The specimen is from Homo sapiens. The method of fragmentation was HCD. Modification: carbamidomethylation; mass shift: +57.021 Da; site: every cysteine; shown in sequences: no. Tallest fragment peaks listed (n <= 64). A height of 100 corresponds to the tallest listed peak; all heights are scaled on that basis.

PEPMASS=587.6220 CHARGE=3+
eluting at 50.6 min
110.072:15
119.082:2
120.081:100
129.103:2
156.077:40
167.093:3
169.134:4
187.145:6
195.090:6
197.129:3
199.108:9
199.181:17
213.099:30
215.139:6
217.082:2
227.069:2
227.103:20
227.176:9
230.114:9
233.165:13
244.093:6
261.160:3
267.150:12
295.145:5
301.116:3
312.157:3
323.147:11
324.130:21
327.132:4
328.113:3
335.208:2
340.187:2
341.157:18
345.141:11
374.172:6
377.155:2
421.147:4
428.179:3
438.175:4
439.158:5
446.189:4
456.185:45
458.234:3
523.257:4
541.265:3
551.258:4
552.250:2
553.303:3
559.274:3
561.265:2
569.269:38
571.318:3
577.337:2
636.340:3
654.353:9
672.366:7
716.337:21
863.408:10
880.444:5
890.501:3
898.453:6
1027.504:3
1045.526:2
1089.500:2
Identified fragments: 156.077 [y1 +H], 213.099 [y2 +G], 341.157 [y3 +Q], 456.185 [y4 +D], 569.269 [y5 +I], 716.337 [y6 +F], 863.408 [y7 +F], 1089.500 [y9 +PE], 227.176 [b2 +IL], 898.453 [b8], 1045.526 [b9 +F], 195.090 [y2-H2O], 323.147 [y3-H2O], 324.130 [y3-NH3], 438.175 [y4-H2O], 439.158 [y4-NH3], 551.258 [y5-H2O], 553.303 [b5-H2O], 654.353 [b6-H2O], 880.444 [b8-H2O], 1027.504 [b9-H2O], 199.181 [a2], 187.145 [internal-LT-CO], 197.129 [internal-LT-H2O], 199.108 [internal-TP], 215.139 [internal-LT], 217.082 [internal-DT], 227.103 [internal-PE], 230.114 [internal-TQ], 233.165 [internal-FI-CO], 244.093 [internal-QD], 261.160 [internal-FI], 267.150 [internal-FF-CO], 295.145 [internal-FF], 301.116 [internal-DQG], 327.132 [internal-TQD-H2O], 345.141 [internal-TQD], 374.172 [internal-PEF], 446.189 [internal-TQDT], 523.257 [internal-FFID], 110.072 [imm(H)], 120.081 [imm(F)]
Peptide candidates:
* ILTQDTPEFFIDQGH - confident
Formula: C80H117N19O26 | Monoisotopic mass: 1759.8417 Da | Error: +1.4 ppm | Cleavages seen: 9 of 14 | Protein: BPI fold-containing family B member 1 (BPIFB1, Q8TDL5) | Location: 340-354 | Organism: Homo sapiens | Measured neutral mass: 1759.844 Da | Order not fixed by the main ion series: T3-T6, P7-E8